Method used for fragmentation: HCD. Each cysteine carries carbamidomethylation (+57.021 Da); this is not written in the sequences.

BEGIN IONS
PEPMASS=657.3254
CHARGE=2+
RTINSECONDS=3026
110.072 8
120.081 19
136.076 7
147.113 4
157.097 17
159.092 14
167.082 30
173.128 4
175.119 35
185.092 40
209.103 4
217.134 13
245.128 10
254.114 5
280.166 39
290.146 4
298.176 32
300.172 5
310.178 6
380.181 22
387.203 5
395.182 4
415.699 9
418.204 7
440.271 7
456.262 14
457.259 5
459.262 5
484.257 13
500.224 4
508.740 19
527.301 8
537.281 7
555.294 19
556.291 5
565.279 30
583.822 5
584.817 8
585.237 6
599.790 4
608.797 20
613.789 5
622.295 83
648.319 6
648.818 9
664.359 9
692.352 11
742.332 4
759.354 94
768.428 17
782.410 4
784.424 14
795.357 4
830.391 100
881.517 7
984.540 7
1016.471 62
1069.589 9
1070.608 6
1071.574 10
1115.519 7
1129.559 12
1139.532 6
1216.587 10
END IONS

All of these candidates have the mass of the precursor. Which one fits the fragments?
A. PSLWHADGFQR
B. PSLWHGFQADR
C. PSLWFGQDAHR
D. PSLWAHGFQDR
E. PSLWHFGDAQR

Chosen: D (PSLWAHGFQDR). For the b and y ions, the match counts are 15 for A, 14 for B, 13 for C, 20 for D and 13 for E.

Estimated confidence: 99%
What each peak is:
ion	m/z
immonium H	110.072
immonium F	120.081
a2	157.097
immonium W	159.092
b2-H2O	167.082
y1	175.119
b2	185.092
internal-AH	209.103
b3-H2O	280.166
y2	290.146
b3	298.176
internal-LW	300.172
y6++	380.181
internal-SLW	387.203
internal-WAH	395.182
y7++	415.699
y3	418.204
a4	456.262
b4	484.257
y8-NH3++	500.224
y8++	508.740
a5	527.301
b5-H2O	537.281
b5	555.294
y4	565.279
y10-H2O++	599.790
y10++	608.797
y5	622.295
precursor-H2O++	648.319
precursor-H2O++ isotope	648.818
a6	664.359
b6	692.352
y6-NH3	742.332
y6	759.354
y7	830.391
y8	1016.471
y9	1129.559
b10	1139.532
y10	1216.587